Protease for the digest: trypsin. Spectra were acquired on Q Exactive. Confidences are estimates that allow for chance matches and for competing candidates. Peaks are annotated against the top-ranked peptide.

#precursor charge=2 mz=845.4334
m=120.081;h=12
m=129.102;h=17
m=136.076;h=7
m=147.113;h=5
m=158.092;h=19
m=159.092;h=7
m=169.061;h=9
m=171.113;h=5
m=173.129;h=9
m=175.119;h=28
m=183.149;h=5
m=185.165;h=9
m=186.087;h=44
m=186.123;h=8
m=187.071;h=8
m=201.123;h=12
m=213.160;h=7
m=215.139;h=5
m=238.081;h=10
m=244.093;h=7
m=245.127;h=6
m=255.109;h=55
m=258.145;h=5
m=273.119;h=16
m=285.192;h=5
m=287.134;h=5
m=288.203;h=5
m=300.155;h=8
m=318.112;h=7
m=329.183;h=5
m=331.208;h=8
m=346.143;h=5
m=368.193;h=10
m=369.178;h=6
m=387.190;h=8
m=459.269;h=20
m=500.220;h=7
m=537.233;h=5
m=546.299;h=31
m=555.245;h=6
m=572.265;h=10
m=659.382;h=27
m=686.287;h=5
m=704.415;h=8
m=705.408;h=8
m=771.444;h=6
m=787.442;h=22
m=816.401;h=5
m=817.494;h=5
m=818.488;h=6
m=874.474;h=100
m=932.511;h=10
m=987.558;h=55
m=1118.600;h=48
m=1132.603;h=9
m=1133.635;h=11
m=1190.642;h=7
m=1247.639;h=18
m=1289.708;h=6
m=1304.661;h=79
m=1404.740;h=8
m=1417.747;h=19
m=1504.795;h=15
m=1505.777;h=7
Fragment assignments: 158.092: a2; 169.061: b2-NH3; 171.113: internal LG; 173.129: internal SL-CO; 175.119: y1; 186.087: b2; 187.071: internal GE; 201.123: internal SL; 245.127: a3; 255.109: b3-H2O; 258.145: internal SLG; 273.119: b3; 300.155: internal LGE; 318.112: internal GEM; 329.183: internal ISQ; 331.208: y3; 368.193: b4-H2O; 369.178: b4-NH3; 387.190: internal SLGE; 459.269: y5; 546.299: y6; 555.245: b6-NH3; 572.265: b6; 659.382: y7; 686.287: b7-NH3; 787.442: y8; 874.474: y9; 987.558: y10; 1118.600: y11; 1247.639: y12; 1304.661: y13; 1417.747: y14
Peptide candidates:
- NASLGEMISQLSGAGVR (prob. 99%)
Modifications: none | Formula: C69H120N22O25S | Precursor error: +0.4 ppm | Bonds covered: 13 of 16 | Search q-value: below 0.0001 | Measured neutral mass: 1688.852 Da